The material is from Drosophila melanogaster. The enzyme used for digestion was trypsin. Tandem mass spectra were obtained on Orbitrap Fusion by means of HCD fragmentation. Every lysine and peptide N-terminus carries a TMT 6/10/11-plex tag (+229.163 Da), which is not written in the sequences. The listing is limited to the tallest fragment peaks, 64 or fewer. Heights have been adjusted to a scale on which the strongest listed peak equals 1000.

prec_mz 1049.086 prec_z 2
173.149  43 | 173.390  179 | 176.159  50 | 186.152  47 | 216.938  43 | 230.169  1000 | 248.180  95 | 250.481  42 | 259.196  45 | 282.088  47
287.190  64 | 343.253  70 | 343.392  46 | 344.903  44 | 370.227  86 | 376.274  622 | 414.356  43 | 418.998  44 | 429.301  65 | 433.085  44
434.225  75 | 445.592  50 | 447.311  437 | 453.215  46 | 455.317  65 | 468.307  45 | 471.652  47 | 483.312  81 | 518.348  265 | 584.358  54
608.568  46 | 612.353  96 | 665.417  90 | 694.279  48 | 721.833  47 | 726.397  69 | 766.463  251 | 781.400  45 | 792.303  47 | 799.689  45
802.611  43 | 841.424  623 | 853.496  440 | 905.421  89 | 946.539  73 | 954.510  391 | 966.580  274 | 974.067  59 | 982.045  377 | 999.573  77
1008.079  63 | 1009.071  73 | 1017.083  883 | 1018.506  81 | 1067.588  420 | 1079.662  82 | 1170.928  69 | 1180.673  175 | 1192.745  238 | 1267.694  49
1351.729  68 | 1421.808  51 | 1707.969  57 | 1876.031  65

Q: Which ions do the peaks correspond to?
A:
y1	376.274
y2	447.311
y3	518.348
y4	665.417
y5	766.463
y6	853.496
y7	966.580
y8	1079.662
y9	1192.745
y11	1421.808
b1	287.190
b2	434.225
b6	905.421
b7	1018.506
y2-H2O	429.301
b2-CH4SO	370.227
b3-CH4SO	483.312
b4-CH4SO	612.353
b5-CH4SO	726.397
b6-CH4SO	841.424
b7-CH4SO	954.510
b8-CH4SO	1067.588
b9-CH4SO	1180.673
a1	259.196
prec-CH4SO++	1017.083
intact tag	230.169

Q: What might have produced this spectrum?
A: GM[+15.9949]LENDLLLSTFAAK (confident)

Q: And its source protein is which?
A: Succinate dehydrogenase assembly factor 2-A, mitochondrial (CG14757, Q4V5I9), residues 81 to 95.

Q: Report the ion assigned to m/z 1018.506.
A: The peak at m/z 1018.506 belongs to b7, i.e. the first 7 residues (GMLENDL), charge 1+.

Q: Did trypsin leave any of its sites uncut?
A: No.

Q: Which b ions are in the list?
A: b1, b2, b6 and b7.